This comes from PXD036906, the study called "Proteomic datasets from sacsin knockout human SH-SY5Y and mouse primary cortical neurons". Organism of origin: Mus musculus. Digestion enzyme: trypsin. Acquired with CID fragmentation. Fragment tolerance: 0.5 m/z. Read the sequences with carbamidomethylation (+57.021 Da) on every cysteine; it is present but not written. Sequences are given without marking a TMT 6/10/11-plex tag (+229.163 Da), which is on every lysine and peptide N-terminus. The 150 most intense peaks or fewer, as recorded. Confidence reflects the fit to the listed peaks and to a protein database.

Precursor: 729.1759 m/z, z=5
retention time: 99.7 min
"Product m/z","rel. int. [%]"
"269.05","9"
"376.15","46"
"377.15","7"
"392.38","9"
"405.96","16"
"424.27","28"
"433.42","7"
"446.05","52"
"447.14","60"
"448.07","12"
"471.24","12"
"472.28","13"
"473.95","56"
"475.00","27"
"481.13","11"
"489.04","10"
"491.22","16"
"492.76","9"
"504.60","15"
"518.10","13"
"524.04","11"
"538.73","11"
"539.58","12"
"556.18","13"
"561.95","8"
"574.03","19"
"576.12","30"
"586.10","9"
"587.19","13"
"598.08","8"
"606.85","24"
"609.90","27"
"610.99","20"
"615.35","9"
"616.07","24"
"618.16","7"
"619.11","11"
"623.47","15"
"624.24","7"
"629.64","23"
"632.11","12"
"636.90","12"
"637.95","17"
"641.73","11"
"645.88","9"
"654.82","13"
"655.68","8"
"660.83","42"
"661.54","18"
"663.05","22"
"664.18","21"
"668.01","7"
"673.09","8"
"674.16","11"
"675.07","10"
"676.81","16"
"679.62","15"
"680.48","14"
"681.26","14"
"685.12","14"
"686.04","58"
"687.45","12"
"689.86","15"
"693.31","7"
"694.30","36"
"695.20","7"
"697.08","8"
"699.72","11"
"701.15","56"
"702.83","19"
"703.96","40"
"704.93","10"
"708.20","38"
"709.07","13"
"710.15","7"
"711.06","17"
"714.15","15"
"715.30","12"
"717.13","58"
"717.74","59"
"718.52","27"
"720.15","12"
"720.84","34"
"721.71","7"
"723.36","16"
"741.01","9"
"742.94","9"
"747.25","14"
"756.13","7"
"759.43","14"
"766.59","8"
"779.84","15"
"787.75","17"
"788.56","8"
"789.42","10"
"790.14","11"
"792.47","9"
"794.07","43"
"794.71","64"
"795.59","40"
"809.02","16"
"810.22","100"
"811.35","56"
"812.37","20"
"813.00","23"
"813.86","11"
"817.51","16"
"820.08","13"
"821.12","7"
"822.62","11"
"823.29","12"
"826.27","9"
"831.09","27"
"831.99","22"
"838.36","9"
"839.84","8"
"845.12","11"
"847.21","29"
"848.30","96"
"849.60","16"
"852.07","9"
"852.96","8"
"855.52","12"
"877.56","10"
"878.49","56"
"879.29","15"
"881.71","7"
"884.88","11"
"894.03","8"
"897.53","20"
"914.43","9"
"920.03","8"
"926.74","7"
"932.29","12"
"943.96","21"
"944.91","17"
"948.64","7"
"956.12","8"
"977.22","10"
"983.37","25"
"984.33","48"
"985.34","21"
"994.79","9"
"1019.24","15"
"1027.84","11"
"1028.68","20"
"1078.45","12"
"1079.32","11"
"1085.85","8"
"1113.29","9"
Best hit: QLPLEPGNPTGQISPQPAPPQEECPSSEAK, probability 90%
Molecular formula: C152[13C]8H255N39[15N]2O53S
Explained intensity: 17%
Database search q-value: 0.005
Protein match: MAP7 domain-containing protein 1 (Map7d1, A2AJI0)
Organism: Mus musculus
Interpreted peaks: y1 376.15, y1 isotope 377.15, y2 447.14, y2 isotope 448.07, b2 471.24, y3 576.12, y4 663.05, b4 681.26, b5 810.22, b5 isotope 811.35, y6 847.21, y14^2+ 878.49, b16^2+ 943.96, b8 1078.45